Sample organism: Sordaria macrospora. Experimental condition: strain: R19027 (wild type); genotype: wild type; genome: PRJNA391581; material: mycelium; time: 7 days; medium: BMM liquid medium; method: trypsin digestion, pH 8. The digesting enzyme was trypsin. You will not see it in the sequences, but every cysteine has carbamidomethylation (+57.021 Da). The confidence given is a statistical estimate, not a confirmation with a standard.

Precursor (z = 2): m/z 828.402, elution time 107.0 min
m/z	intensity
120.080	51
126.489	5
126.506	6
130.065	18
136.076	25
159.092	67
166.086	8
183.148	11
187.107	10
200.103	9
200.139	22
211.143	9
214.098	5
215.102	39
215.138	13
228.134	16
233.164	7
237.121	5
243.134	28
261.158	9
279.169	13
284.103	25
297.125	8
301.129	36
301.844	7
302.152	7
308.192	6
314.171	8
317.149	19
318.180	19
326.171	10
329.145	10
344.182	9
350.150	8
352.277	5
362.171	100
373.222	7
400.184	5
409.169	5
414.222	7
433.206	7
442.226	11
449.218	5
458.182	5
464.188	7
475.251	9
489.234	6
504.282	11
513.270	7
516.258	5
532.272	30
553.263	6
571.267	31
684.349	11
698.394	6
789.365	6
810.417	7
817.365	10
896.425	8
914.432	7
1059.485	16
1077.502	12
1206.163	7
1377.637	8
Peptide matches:
1) IEAQEIETYWNIF, 0.99
Chemical formula: C78H110N16O24; Matched intensity: 41%; Cleavages seen: 9 of 12; Source protein: Endocytosis protein 3 (SMACR_01000, A0A8S8ZLS1); Species: Sordaria macrospora; Cleavage: one end was not made by the enzyme
Ions assigned:
166.086 y1
279.169 y2
243.134 b2
314.171 b3
442.226 b4
571.267 b5
684.349 b6
914.432 b8
1077.502 b9
1377.637 b11
261.158 y2-H2O
553.263 b5-H2O
896.425 b8-H2O
1059.485 b9-H2O
215.138 a2
326.171 int IET-H2O
329.145 int EAQ
344.182 int IET
458.182 int EAQE
464.188 int YWN
120.080 imm(F)
136.076 imm(Y)
159.092 imm(W)